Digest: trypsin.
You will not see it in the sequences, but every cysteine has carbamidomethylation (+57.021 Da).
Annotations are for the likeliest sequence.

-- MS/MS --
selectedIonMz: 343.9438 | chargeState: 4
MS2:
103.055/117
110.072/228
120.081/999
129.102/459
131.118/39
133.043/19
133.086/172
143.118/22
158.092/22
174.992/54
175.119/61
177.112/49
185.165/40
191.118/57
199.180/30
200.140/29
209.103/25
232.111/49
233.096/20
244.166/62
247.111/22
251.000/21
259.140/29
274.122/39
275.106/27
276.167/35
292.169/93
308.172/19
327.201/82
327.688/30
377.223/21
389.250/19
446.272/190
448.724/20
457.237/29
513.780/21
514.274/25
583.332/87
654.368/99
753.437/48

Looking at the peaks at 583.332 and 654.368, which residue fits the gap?
Taking the difference yields 71.036, in agreement with alanine (A), residue mass 71.037.

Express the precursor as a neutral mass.
1371.746 Da, i.e. (m/z − 1.00728) × 4.

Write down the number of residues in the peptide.
Residues: 12.

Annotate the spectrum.
175.119: y1 +R
276.167: y2 +T
389.250: y3 +I
446.272: y4 +G
583.332: y5 +H
292.169: y5 2+
654.368: y6 +A
327.688: y6 2+
753.437: y7 +V
377.223: y7 2+
457.237: y8 2+ +C
513.780: y9 2+ +L
158.092: y1-NH3
259.140: y2-NH3
448.724: y8-NH3 2+
191.118: a2
200.140: internal-AK
209.103: internal-AH
274.122: internal-LC
308.172: internal-VAH
110.072: Imm-H
120.081: Imm-F
133.043: Imm-C(cam)

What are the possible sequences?
FAKLCVAHGITR [99%]